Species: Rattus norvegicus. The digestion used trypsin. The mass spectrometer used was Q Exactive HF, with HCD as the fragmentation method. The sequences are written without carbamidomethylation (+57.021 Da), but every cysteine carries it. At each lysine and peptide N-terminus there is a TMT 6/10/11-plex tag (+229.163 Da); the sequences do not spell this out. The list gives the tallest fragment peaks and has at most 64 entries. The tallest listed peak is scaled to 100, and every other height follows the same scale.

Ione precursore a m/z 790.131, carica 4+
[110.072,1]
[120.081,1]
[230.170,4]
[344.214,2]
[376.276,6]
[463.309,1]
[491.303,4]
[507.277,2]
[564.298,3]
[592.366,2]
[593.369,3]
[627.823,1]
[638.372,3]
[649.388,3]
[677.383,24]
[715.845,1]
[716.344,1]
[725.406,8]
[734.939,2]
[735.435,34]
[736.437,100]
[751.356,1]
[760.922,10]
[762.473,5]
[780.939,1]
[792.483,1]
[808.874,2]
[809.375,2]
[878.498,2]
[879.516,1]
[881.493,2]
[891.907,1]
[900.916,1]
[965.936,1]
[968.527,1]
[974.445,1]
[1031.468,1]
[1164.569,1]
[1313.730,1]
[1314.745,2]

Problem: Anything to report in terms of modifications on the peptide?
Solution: No.

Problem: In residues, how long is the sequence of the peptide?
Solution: 23 residues long.

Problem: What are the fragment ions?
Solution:
| m/z | ion |
|---|---|
| 110.072 | Imm-H |
| 120.081 | Imm-F |
| 230.170 | intact tag |
| 376.276 | y(1) |
| 491.303 | y(2) |
| 638.372 | y(3) |
| 715.845 | b(9)^2 |
| 716.344 | b(9)^2 13C |
| 725.406 | y(4) |
| 751.356 | b(10)^2 |
| 808.874 | b(11)^2 |
| 809.375 | b(11)^2 13C |
| 881.493 | y(6) |
| 900.916 | b(13)-H2O^2 |
| 965.936 | b(14)-NH3^2 |
| 968.527 | y(7) |
| 974.445 | b(14)^2 |
| 1031.468 | b(15)^2 |
| 1164.569 | b(7) |

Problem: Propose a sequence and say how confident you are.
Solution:
1. MWFDNQIHEADTTENQSGVSFDK (99%)

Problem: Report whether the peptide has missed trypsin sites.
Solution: No missed sites.